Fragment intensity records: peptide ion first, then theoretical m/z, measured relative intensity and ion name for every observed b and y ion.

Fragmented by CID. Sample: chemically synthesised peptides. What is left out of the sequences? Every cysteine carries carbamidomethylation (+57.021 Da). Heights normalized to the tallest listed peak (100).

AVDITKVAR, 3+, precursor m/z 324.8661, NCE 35
171.11 9 b2
287.69 2 y5++
314.69 3 b6++
344.23 2 y6++
345.22 3 y3
401.74 100 y7++
451.28 8 y8++

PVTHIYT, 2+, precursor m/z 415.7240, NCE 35
120.07 2 y1
197.13 6 b2
274.66 15 b5++
283.13 35 y2
298.18 2 b3
356.19 100 b6++
367.20 2 y6++
396.21 6 y3
435.24 15 b4
533.27 2 y4
548.32 69 b5
634.32 18 y5
711.38 25 b6
733.39 4 y6

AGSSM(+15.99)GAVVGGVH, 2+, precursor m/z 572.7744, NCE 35
216.10 2 b3
255.15 3 y2
284.17 2 y6++
303.13 4 b4
312.17 12 y3
369.19 98 y4
421.71 10 y9++
450.17 24 b5
465.23 34 y10++
468.26 88 y5
507.19 7 b6
508.75 34 y11++
537.26 43 y12++
567.32 16 y6
638.36 19 y7
677.29 33 b8
695.38 100 y8
776.36 38 b9
833.38 9 b10
842.42 37 y9
890.40 2 b11
929.45 9 y10
989.47 13 b12
1016.48 2 y11

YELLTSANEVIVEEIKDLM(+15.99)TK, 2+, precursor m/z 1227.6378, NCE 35
395.20 7 y3
406.20 13 b3
508.28 30 y4
519.28 7 b4
611.32 2 y10++
620.33 10 b5
623.31 32 y5
667.87 3 y11++
707.36 3 b6
717.40 4 y12++
751.40 30 y6
778.40 7 b7
781.92 1 y13++
838.94 4 y14++
864.49 25 y7
874.46 8 y15++
892.44 6 b8
916.49 2 b16++
917.98 14 y16++
968.50 34 y17++
974.00 7 b17++
993.53 62 y8
1021.48 23 b9
1025.04 33 y18++
1030.54 4 b18++
1081.58 63 y19++
1104.06 23 b19++
1120.55 24 b10
1122.57 100 y9
1146.11 9 y20++
1154.59 3 b20++
1233.64 8 b11
1332.70 10 b12
1334.72 98 y11
1433.79 49 y12
1461.75 7 b13
1562.83 24 y13
1590.79 5 b14
1676.88 41 y14
1703.87 5 b15
1747.91 22 y15
1831.97 2 b16
1834.95 32 y16
1935.99 21 y17
1947.00 25 b17

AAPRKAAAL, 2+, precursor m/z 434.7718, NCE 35
132.10 2 y1
143.08 20 b2
203.14 6 y2
262.67 10 b5++
298.19 17 b6++
333.71 13 b7++
363.73 100 y7++
369.22 20 b8++
396.24 3 b4
399.25 39 y8++
524.33 22 b5
595.37 28 b6
666.40 15 b7
726.46 23 y7
737.44 5 b8
797.50 3 y8

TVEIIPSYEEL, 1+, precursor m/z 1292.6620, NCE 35
443.25 2 b4
556.33 3 b5
737.34 100 y6
850.42 14 y7
903.48 10 b8
963.50 4 y8
1032.52 10 b9
1092.55 6 y9
1161.57 16 b10

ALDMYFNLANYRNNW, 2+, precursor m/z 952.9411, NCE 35
300.16 5 b3
319.14 4 y2
431.20 3 b4
433.18 10 y3
589.28 100 y4
594.26 17 b5
656.32 2 y10++
736.85 6 b12++
737.85 5 y11++
741.33 21 b6
752.35 84 y5
793.87 9 b13++
803.37 11 y12++
850.90 32 b14++
855.37 18 b7
860.88 4 y13++
866.39 100 y6
917.42 1 y14++
937.43 45 y7
968.45 35 b8
1039.49 43 b9
1050.51 33 y8
1153.53 29 b10
1164.55 55 y9
1311.62 52 y10
1316.60 55 b11
1472.70 37 b12
1474.69 29 y11
1586.74 12 b13
1605.73 1 y12
1700.78 1 b14

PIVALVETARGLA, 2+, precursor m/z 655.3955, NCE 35
211.14 5 b2
260.16 3 y3
310.21 9 b3
381.25 13 b4
416.26 13 y4
487.30 13 y5
494.33 22 b5
525.82 43 b10++
554.33 100 b11++
588.35 19 y6
593.40 21 b6
610.87 88 b12++
717.39 36 y7
722.44 12 b7
816.46 38 y8
823.49 8 b8
894.53 5 b9
929.54 15 y9
1000.58 15 y10
1050.63 19 b10
1099.65 15 y11
1107.65 30 b11

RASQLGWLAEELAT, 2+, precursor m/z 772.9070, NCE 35
433.23 2 y4
443.24 5 b4
556.32 7 b5
562.27 3 y5
613.34 5 b6
621.32 26 b11++
633.31 4 y6
677.86 60 b12++
713.38 100 b13++
746.39 8 y7
799.42 14 b7
912.51 12 b8
932.47 1 y8
983.54 8 b9
989.49 3 y9
1102.58 2 y10
1112.58 6 b10
1241.63 7 b11
1354.71 3 b12